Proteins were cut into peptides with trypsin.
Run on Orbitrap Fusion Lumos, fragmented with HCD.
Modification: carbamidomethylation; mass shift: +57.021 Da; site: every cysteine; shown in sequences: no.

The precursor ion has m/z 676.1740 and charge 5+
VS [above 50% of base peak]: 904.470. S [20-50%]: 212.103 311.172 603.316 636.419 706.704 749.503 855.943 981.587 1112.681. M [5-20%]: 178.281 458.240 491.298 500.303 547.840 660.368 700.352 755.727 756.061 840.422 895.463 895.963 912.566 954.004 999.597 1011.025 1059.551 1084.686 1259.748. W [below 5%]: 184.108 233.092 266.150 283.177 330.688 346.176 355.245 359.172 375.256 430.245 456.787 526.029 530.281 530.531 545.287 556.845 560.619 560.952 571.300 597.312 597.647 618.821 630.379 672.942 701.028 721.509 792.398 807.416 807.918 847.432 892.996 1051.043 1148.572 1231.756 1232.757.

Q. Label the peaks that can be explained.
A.
* 660.368 = y5
* 330.688 = y5++
* 311.172 = y7+++
* 545.287 = y9++
* 618.821 = y10++
* 700.352 = y11++
* 807.416 = y13++
* 855.943 = y14++
* 904.470 = y15++
* 603.316 = y15+++
* 954.004 = y16++
* 1011.025 = y17++
* 1059.551 = y18++
* 706.704 = y18+++
* 755.727 = y19+++
* 355.245 = b3
* 636.419 = b6
* 749.503 = b7
* 375.256 = b7++
* 912.566 = b8
* 456.787 = b8++
* 999.597 = b9
* 500.303 = b9++
* 1112.681 = b10
* 556.845 = b10++
* 1259.748 = b11
* 630.379 = b11++
* 847.432 = y14-NH3++
* 895.463 = y15-H2O++
* 895.963 = y15-NH3++
* 1051.043 = y18-NH3++
* 981.587 = b9-H2O
* 491.298 = b9-H2O++
* 547.840 = b10-H2O++
* 721.509 = a7
* 1084.686 = a10
* 1231.756 = a11
* 184.108 = internal PN-CO
* 212.103 = internal PN
* 359.172 = internal FPN
* 458.240 = internal FPNV
* 756.061 = y19+++ iso1
* 807.918 = y13++ iso1
* 1232.757 = a11 iso1

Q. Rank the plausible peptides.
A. VVRPALIYSLFPNVPPTIYFGTRDERVEK
Confidence: firm, 99%

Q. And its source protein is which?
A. Tubulin monoglutamylase TTLL4 (TTLL4, Q14679, Homo sapiens), residues 570 to 598.

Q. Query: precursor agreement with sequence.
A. The calculated m/z comes out at 676.1741, for an error of -0.2 ppm.